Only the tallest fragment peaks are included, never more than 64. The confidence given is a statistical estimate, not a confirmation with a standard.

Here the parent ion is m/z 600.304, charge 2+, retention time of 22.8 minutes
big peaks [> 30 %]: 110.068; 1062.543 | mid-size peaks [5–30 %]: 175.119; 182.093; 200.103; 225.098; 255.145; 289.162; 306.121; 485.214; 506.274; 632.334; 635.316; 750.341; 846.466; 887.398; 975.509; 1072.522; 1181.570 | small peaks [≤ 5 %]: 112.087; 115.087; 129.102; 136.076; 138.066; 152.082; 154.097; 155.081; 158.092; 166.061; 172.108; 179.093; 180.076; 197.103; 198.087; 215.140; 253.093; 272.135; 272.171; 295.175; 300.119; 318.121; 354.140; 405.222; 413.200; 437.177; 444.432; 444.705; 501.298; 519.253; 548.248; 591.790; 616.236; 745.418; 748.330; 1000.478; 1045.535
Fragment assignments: {"Imm-R-17": 112.087, "y1-17": 158.092, "y1": 175.119, "a2": 197.103, "b2": 225.098, "y2-17": 272.135, "y2": 289.162, "b3": 354.140, "b4-18": 437.177, "y4": 519.253, "parent-17^2+": 591.790, "y5": 632.334, "y6": 745.418, "y7": 846.466, "y8": 975.509, "y9": 1062.543}
Ranked matches:
* HSETIITENR, confident, 99%
PTMs: none; Chemical formula: C49H82N16O19; Backbone bonds with an ion: 8 of 9; Protein: Gamma-glutamyl phosphate reductase (proA, A0A0B7GY54); Location: 351-360; Precursor neutral mass: 1198.593 Da; Order not fixed by the main ion series: T7-E8

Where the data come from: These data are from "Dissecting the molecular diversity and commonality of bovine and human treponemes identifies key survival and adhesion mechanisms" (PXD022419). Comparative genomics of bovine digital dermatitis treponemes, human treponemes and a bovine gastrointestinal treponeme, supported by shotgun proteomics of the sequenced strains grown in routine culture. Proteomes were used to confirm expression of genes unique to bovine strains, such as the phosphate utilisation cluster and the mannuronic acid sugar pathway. Experimental condition: material: cell pellet. Cleavage enzyme: trypsin. Tandem mass spectra were obtained on Q Exactive.